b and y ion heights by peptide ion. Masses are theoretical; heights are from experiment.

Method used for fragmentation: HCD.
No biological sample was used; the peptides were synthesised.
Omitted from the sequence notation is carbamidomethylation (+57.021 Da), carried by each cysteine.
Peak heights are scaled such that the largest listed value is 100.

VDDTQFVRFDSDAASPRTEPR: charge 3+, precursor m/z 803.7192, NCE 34
- 175.119;23 "y1"
- 215.103;4 "b2"
- 272.172;100 "y2"
- 330.130;5 "b3"
- 378.212;4 "y6 2+"
- 431.177;2 "b4"
- 492.765;46 "y9 2+"
- 502.262;2 "y4"
- 550.278;2 "y10 2+"
- 559.236;2 "b5"
- 593.794;14 "y11 2+"
- 706.304;2 "b6"
- 724.842;4 "y13 2+"
- 755.416;2 "y6"
- 913.485;2 "y8"
- 954.448;3 "b17 2+"
- 961.474;3 "b8"
- 1069.493;31 "b19 2+"
- 1223.569;7 "b10"
- 1425.628;11 "b12"

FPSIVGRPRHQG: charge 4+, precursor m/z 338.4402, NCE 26
- 204.098;1 "y2"
- 245.128;1 "b2"
- 302.839;1 "y8 3+"
- 340.533;1 "y9 3+"
- 341.157;1 "y3"
- 369.544;1 "y10 3+"
- 383.221;1 "b10 3+"
- 401.895;22 "y11 3+"
- 404.220;10 "y7 2+"
- 445.245;9 "b4"
- 453.754;31 "y8 2+"
- 510.297;26 "y9 2+"
- 553.812;100 "y10 2+"
- 594.311;5 "y5"

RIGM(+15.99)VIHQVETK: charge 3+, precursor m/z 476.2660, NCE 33
- 147.113;18 "y1"
- 237.628;6 "b4 2+"
- 248.160;35 "y2"
- 327.214;4 "b3"
- 371.198;16 "y6 2+"
- 377.203;4 "y3"
- 412.234;16 "b7 2+"
- 427.740;2 "y7 2+"
- 474.249;16 "b4"
- 476.263;100 "b8 2+"
- 476.271;100 "y4"
- 477.274;5 "y8 2+"
- 525.797;18 "b9 2+"
- 550.792;1 "y9 2+"
- 573.318;27 "b5"
- 590.319;29 "b10 2+"
- 604.330;13 "y5"
- 640.843;3 "b11 2+"
- 686.402;18 "b6"
- 741.389;24 "y6"
- 823.461;9 "b7"
- 854.473;2 "y7"

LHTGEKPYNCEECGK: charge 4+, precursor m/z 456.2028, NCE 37
- 147.113;24 "y1"
- 204.134;45 "y2"
- 251.150;100 "b2"
- 352.198;13 "b3"
- 364.165;50 "y3"
- 463.740;12 "b8 2+"
- 493.208;32 "y4"
- 538.262;14 "b5"
- 622.250;6 "y5"
- 666.357;4 "b6"
- 926.473;3 "b8"

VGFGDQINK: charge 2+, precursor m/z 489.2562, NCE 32
- 147.113;100 "y1"
- 157.097;7 "b2"
- 304.166;12 "b3"
- 674.347;54 "y6"
- 821.415;8 "y7"
- 831.400;88 "b8"

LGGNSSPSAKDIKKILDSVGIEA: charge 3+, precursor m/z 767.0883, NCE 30
- 171.113;37 "b2"
- 219.098;33 "y2"
- 228.134;9 "b3"
- 332.182;6 "y3"
- 342.177;11 "b4"
- 389.203;4 "y4"
- 429.209;5 "b5"
- 516.241;5 "b6"
- 643.390;2 "y12 2+"
- 748.925;3 "b15 2+"
- 805.467;10 "b16 2+"
- 862.981;10 "b17 2+"
- 892.512;12 "y17 2+"
- 906.497;9 "b18 2+"
- 936.028;9 "y18 2+"
- 956.031;30 "b19 2+"
- 979.544;7 "y19 2+"
- 984.542;100 "b20 2+"
- 1014.485;9 "b11"
- 1041.084;62 "b21 2+"
- 1065.076;6 "y21 2+"
- 1093.587;13 "y22 2+"
- 1105.605;5 "b22 2+"
- 1127.569;5 "b12"
- 1255.664;3 "b13"

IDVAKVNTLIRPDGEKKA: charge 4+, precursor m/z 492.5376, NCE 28
- 218.150;5 "y2"
- 229.118;13 "b2"
- 266.658;1 "y5 2+"
- 328.187;1 "b3"
- 346.245;3 "y3"
- 421.243;1 "b8 2+"
- 450.749;1 "y8 2+"
- 479.280;1 "b13 3+"
- 507.291;5 "y9 2+"
- 523.642;7 "y14 3+"
- 532.309;5 "y5"
- 547.321;21 "y15 3+"
- 563.833;2 "y10 2+"
- 580.344;47 "y16 3+"
- 584.000;1 "b16 3+"
- 614.356;3 "y11 2+"
- 618.686;100 "y17 3+"
- 671.378;7 "y12 2+"
- 720.912;10 "y13 2+"
- 740.430;1 "b7"
- 744.389;1 "y7"
- 784.960;3 "y14 2+"
- 811.449;1 "b15 2+"
- 820.478;4 "y15 2+"
- 841.478;1 "b8"

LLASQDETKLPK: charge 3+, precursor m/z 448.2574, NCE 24
- 147.113;2 "y1"
- 227.175;14 "b2"
- 244.166;9 "y2"
- 293.700;1 "y5 2+"
- 298.213;1 "b3"
- 357.250;2 "y3"
- 415.735;1 "y7 2+"
- 479.764;5 "y8 2+"
- 485.345;1 "y4"
- 523.280;16 "y9 2+"
- 550.303;6 "b10 2+"
- 558.798;100 "y10 2+"
- 586.392;1 "y5"
- 615.340;25 "y11 2+"
- 628.330;1 "b6"
- 715.435;1 "y6"
- 830.462;4 "y7"
- 958.520;1 "y8"
- 986.515;1 "b9"
- 1045.552;1 "y9"

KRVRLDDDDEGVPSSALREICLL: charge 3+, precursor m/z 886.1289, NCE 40
- 132.102;7 "y1"
- 245.186;7 "y2"
- 270.690;10 "b4 2+"
- 285.203;9 "b2"
- 327.232;4 "b5 2+"
- 384.746;62 "b6 2+"
- 442.259;51 "b7 2+"
- 499.773;70 "b8 2+"
- 557.286;100 "b9 2+"
- 621.807;19 "b10 2+"
- 650.318;55 "b11 2+"
- 699.852;22 "b12 2+"
- 768.484;7 "b6"
- 803.444;6 "y6"
- 835.411;4 "b15 2+"
- 870.929;5 "b16 2+"
- 916.528;8 "y7"
- 987.566;5 "y8"
- 998.538;6 "b8"
- 1074.598;9 "y9"
- 1161.630;19 "y10"
- 1258.682;59 "y11"